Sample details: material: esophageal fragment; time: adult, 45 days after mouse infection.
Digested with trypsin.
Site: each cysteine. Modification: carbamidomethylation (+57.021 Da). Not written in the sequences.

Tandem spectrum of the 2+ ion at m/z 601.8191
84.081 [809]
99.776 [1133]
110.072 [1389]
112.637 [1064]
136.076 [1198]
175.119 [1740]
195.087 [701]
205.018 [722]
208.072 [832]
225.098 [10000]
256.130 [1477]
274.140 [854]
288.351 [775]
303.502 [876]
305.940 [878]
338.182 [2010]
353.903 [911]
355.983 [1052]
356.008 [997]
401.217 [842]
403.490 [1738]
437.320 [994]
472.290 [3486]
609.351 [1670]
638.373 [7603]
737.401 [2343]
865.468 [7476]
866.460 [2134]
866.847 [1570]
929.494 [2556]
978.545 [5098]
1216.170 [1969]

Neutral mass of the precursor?
The m/z less the proton mass (1.00728), all multiplied by 2, is 1201.624 Da.

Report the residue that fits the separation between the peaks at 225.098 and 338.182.
Difference 113.084, in line with leucine or isoleucine (L/I) (residue mass 113.084).

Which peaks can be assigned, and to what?
mz,ion
225.098,b2
865.468,y7
978.545,y8
472.290,y4
737.401,y6
338.182,b3
175.119,y1
609.351,y5
110.072,imm. H

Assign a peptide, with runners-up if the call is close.
SHIQQHPVTR
Probability correct: 0.90

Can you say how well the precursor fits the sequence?
The error is -6.6 ppm relative to the theoretical m/z of 601.8231.